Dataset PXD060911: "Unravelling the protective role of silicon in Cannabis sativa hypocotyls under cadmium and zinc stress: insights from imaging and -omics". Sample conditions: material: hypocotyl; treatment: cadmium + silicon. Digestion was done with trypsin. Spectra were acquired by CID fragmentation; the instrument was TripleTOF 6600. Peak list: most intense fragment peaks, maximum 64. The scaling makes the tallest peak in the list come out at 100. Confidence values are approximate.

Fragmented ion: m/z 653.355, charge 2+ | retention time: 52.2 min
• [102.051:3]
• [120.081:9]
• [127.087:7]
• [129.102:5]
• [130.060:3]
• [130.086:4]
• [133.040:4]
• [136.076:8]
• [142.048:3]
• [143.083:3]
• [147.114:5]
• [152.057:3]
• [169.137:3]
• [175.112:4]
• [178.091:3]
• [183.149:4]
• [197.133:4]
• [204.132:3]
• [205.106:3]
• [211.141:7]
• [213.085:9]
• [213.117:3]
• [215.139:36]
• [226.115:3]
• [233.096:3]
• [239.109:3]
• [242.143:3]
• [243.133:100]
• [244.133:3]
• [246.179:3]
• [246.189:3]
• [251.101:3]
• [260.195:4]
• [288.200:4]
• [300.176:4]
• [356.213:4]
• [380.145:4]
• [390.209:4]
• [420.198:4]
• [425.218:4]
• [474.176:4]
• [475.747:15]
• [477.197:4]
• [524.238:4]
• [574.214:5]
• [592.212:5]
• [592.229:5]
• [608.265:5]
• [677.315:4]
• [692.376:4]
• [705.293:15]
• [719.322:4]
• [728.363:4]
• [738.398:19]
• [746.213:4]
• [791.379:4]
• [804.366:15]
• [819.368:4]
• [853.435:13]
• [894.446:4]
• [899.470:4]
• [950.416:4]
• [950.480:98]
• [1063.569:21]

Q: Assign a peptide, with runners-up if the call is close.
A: IELPDYTDLVK
Estimated confidence: 0.99
Lower-ranked matches: nothing close

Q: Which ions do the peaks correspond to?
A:
b2 243.133
y8 950.480
a2 215.139
y9 1063.569
y6 738.398
y8^2 475.747
y7 853.435
internal-PD 213.085
imm. Y 136.076
y1-H2O 129.102
y1 147.114
y1-NH3 130.086
b3 356.213
internal-DYT 380.145
internal-PDYT 477.197
y2 246.179

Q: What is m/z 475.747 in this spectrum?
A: The annotation at m/z 475.747 is y8^2, which stands for the last 8 residues (PDYTDLVK), charge 2+.

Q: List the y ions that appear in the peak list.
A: y1, y2, y6, y7, y8 and y9.

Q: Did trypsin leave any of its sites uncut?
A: None were missed.

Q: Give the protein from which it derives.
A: Ribosomal protein S19 (A0A803QKS7), residues 67 to 77; it is shared, with other genes numbering 2.